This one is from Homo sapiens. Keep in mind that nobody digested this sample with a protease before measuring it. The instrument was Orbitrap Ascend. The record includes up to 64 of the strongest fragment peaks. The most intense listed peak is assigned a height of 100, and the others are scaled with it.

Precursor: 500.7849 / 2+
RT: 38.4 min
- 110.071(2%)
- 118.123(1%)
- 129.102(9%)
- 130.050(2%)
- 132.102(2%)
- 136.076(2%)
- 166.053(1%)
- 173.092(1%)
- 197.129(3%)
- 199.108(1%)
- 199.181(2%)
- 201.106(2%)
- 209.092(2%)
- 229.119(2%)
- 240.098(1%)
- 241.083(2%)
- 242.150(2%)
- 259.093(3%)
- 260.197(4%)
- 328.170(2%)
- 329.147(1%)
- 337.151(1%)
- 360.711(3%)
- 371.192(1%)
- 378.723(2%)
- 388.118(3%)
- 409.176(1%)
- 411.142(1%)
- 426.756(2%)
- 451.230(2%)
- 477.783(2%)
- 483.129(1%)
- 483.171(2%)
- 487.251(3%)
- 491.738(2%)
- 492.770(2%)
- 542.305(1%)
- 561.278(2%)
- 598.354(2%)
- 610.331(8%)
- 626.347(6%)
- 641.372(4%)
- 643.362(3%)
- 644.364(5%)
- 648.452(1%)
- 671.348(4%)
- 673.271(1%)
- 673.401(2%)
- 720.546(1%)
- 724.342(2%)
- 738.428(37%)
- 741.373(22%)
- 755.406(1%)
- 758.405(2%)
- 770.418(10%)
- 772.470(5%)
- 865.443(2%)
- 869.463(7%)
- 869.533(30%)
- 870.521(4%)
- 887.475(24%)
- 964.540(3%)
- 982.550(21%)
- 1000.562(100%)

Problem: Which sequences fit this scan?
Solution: {"MPVRAADKL": 0.99}

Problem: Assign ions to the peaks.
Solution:
- 1000.562: p
- 869.533: y8
- 741.373: b7
- 610.331: internal PVRAAD
- 869.463: b8
- 626.347: b6
- 772.470: y7
- 260.197: y2
- 132.102: y1
- 673.401: y6
- 724.342: b7-NH3
- 426.756: y8-NH3++
- 201.106: a2
- 598.354: a6
- 328.170: b3
- 371.192: b7++